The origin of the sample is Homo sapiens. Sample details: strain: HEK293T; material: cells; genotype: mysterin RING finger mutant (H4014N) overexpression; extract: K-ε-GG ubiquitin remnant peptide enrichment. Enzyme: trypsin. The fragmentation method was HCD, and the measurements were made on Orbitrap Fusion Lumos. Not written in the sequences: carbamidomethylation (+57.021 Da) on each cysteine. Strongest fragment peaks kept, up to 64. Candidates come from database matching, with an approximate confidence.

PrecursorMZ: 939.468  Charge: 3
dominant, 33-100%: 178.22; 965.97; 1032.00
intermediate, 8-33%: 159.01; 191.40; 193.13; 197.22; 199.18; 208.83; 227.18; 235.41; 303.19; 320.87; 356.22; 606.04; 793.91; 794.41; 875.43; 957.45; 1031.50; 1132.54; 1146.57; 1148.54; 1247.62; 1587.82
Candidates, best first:
1. LLEAQSLMPCSPK[GG]TTAVEDTVQAGR | very likely
Mods: a diglycine remnant of ubiquitin on K13; Molecular formula: C117H198N34O42S2; Theoretical neutral mass: 2815.3844 Da; Explained intensity: 58%; Protein match: SCL-interrupting locus protein (STIL, Q15468); Organism: Homo sapiens; Neutral mass: 2815.382 Da
Peak identities: 199.18 [a2]; 227.18 [b2]; 356.22 [b3]; 793.91 [y14^2]; 794.41 [y14^2+i]; 875.43 [y8]; 957.45 [y9-17]; 965.97 [y17^2]; 1031.50 [y18^2]; 1032.00 [y18^2+i]; 1146.57 [y11]; 1247.62 [y12]